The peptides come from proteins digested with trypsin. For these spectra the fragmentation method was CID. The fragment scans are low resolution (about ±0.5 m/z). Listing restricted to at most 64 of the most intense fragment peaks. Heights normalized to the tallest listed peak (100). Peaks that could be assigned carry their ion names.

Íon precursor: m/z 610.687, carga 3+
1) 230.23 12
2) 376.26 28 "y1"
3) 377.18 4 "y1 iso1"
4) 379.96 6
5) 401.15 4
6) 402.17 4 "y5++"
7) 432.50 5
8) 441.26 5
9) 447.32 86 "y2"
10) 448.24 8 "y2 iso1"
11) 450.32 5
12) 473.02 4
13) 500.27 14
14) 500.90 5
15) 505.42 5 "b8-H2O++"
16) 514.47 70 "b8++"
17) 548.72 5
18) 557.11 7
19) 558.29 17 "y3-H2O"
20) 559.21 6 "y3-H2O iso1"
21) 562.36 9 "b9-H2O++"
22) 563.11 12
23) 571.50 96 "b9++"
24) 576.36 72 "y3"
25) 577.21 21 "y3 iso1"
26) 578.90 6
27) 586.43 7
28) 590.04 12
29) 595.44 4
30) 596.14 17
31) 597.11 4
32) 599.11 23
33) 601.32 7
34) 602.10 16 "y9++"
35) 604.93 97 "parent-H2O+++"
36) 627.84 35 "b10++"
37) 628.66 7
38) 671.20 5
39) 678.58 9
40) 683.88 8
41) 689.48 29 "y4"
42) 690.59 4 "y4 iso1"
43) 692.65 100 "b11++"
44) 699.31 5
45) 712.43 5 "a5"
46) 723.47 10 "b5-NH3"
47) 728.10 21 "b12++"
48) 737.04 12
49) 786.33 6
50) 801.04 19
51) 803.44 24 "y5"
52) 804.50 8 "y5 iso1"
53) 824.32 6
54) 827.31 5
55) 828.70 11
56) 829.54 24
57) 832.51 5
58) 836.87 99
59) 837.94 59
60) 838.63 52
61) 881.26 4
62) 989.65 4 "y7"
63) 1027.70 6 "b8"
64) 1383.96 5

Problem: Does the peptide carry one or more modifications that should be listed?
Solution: Yes. Present: a TMT 6/10/11-plex tag on the N-terminus and a TMT 6/10/11-plex tag on K13.

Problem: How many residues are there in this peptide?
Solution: 13 amino acid residues.

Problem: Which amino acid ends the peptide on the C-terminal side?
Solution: K = lysine.

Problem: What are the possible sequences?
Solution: (+229.16)-GRPSLTGENLEAK(+229.16)
Estimated confidence: 99%

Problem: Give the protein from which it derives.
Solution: Uncharacterized protein KIAA1671 (KIAA1671, Q9BY89), residues 1438 to 1450.

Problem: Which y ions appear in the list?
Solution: y1, y2, y3, y4, y5, y7 and y9.